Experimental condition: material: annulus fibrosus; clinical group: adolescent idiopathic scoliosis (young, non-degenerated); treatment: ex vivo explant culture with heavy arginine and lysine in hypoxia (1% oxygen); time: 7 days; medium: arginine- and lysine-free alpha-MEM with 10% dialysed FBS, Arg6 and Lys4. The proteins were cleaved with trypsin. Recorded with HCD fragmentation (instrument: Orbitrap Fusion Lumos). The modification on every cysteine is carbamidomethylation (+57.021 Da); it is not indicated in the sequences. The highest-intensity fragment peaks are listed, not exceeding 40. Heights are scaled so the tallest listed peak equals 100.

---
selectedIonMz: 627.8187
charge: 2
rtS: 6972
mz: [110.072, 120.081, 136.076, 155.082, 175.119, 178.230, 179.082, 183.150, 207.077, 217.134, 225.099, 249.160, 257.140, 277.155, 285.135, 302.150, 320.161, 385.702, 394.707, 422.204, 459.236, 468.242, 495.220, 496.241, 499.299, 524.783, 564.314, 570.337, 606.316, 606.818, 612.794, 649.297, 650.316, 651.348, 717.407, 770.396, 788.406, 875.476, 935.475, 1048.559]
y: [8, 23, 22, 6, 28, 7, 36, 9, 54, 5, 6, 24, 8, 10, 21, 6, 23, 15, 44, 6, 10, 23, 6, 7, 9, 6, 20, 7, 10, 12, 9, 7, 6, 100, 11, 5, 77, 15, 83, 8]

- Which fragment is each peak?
  175.119 -> y1 +R, 564.314 -> y4 +FIE, 651.348 -> y5 +S, 788.406 -> y6 +H, 394.707 -> y6^2, 935.475 -> y7 +F, 468.242 -> y7^2, 1048.559 -> y8 +I, 524.783 -> y8^2, 207.077 -> b1 +[Carbamyl]-Y, 320.161 -> b2 +I, 770.396 -> y6-H2O, 385.702 -> y6-H2O^2, 459.236 -> y7-H2O^2, 302.150 -> b2-H2O, 179.082 -> a1, 225.099 -> HS internal, 257.140 -> FH-CO internal, 285.135 -> FH internal, 110.072 -> immonium H, 120.081 -> immonium F, 136.076 -> immonium Y

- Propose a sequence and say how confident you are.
  [Carbamyl]-YIFHSFIER - fairly high

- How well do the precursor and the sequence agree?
  The m/z calculates to 627.8169, so the error is +2.8 ppm.

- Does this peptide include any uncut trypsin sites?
  No site was missed.

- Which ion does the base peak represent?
  Assignment for m/z 651.348: y5, i.e. the last 5 residues (SFIER), charge 1+.

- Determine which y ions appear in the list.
  y1, y4, y5, y6, y7 and y8.